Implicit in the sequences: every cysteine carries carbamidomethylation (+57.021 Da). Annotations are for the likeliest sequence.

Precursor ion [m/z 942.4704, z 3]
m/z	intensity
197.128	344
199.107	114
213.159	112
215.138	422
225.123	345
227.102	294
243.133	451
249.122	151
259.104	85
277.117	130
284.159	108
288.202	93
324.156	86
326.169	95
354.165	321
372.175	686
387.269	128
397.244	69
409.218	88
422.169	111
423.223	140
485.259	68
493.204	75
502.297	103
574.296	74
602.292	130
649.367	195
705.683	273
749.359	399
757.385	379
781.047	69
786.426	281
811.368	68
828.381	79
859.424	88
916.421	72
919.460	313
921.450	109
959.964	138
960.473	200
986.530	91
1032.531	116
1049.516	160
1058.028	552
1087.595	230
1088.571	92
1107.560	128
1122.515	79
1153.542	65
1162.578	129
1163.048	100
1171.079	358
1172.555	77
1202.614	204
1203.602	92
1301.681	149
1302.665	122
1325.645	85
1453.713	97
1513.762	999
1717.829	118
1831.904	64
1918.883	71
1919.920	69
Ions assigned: 288.202 y2 +LR, 387.269 y3 +V, 502.297 y4 +D, 649.367 y5 +F, 786.426 y6 +H, 986.530 y8 +SI, 1087.595 y9 +T, 1202.614 y10 +D, 1301.681 y11 +V, 1513.762 y13 +PD, 757.385 y13++, 1717.829 y15 +GF, 859.424 y15++, 1831.904 y16 +N, 959.964 y17++ +S, 1058.028 y19++ +PV, 1171.079 y21++ +PE, 243.133 b2 +EI, 372.175 b3 +E, 485.259 b4 +L, 1049.516 y19-NH3++, 225.123 b2-H2O, 354.165 b3-H2O, 1153.542 b21-H2O++, 215.138 a2, 197.128 int. PV, 199.107 int. PE-CO, 213.159 int. VL, 227.102 int. PE, 259.104 int. SNG, 284.159 int. PVS, 324.156 int. PEP, 326.169 int. EPV, 423.223 int. PEPV, 602.292 int. PVSNGF, 960.473 y17++ M+1
Leading candidate: EIELPEPVSNGFPDVDTSIHFDVLR (99%)
Monoisotopic mass: 2824.3919 Da
Mass error: -0.9 ppm
Matched intensity: 72%
Species: Bacillus atrophaeus
Precursor neutral mass: 2824.389 Da

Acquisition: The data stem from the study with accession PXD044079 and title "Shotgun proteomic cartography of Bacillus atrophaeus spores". The sample was obtained from Bacillus atrophaeus ATCC 9372. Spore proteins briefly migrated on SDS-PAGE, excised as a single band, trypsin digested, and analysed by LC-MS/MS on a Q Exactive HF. Sample details: strain: ATCC 9372; material: spores; extract: SDS-PAGE single band, trypsin digest. Protease for the digest: trypsin. Spectrometer: Q Exactive HF.